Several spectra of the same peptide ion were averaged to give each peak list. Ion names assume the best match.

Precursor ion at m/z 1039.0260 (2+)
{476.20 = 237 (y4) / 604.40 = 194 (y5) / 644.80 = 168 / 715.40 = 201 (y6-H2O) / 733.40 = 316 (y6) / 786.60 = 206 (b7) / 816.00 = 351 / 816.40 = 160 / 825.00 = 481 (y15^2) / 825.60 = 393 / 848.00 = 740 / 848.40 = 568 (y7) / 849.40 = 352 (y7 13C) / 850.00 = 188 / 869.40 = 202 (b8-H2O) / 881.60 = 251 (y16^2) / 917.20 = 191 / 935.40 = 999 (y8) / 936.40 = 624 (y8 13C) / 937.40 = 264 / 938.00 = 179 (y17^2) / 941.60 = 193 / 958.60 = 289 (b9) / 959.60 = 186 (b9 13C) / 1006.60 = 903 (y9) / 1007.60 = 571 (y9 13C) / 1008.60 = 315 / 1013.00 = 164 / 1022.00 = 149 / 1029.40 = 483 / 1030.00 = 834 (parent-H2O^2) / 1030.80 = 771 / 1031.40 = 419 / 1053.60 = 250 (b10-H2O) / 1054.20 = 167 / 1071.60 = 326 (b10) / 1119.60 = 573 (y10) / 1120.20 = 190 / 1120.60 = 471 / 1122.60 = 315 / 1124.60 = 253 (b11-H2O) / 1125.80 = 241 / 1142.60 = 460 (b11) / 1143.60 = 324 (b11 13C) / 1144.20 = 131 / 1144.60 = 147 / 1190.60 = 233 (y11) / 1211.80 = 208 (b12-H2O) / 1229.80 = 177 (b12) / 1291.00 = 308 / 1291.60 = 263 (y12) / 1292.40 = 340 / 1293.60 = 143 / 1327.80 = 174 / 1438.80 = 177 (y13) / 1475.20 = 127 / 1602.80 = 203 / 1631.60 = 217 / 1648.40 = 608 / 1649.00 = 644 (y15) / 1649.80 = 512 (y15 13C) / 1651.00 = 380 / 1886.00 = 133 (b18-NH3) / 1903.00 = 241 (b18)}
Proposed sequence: SDIIPLFTALASDEQDSVR - 0.99
PTMs: none; Chemical formula: C90H145N23O33; Explained intensity: 58%; Bonds covered: 14 of 18; Order taken from the database: S1-D2, P5-L6, D16-V18

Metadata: Sampled organism(s): Danio rerio. Spectra were acquired by CID fragmentation. Expect fragment mass errors of up to 0.5 m/z.